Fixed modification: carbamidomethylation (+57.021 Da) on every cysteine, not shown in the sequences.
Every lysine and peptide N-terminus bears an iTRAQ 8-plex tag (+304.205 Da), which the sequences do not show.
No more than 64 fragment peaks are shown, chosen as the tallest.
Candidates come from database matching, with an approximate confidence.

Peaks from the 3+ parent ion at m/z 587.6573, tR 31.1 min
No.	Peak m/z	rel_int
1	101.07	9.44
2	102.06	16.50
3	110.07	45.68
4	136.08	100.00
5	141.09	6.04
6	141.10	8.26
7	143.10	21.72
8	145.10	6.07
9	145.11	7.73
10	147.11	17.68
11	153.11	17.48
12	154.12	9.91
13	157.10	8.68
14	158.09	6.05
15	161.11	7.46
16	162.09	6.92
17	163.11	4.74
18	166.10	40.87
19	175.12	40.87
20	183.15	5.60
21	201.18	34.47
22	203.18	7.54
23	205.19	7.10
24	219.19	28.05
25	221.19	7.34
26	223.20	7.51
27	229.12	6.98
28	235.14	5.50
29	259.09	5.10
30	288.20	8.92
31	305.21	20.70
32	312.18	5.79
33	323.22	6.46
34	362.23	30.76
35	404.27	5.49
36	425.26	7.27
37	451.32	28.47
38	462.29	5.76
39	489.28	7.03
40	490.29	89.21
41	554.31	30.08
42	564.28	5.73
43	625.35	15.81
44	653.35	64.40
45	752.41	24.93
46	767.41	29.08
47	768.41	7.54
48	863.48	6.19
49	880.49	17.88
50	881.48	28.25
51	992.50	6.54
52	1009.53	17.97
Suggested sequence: GQYVELNVELHR 99%
Modifications: only the fixed ones; Elemental formula: C71[13C]7H125N22[15N]O23; Monoisotopic mass: 1759.9524 Da; Backbone bonds with an ion: 10 of 11; Protein match: Very long-chain fatty acid transport protein (FATP4, A0A6N0C0H8); Protein positions: 651-662; Residues the ladder does not order: N7-V8
Fragment assignments: 101.07 is Imm-Q | 102.06 is Imm-E | 110.07 is Imm-H | 136.08 is Imm-Y | 158.09 is y1-NH3 | 175.12 is y1 | 229.12 is VE internal | 312.18 is y2 | 362.23 is b1 | 425.26 is y3 | 462.29 is a2 | 490.29 is b2 | 554.31 is y4 | 625.35 is a3 | 653.35 is b3 | 752.41 is b4 | 767.41 is y6 | 863.48 is y7-NH3 | 880.49 is y7 | 881.48 is b5 | 992.50 is y8-NH3 | 1009.53 is y8

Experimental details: The sample was digested using trypsin. Instrument: Q Exactive.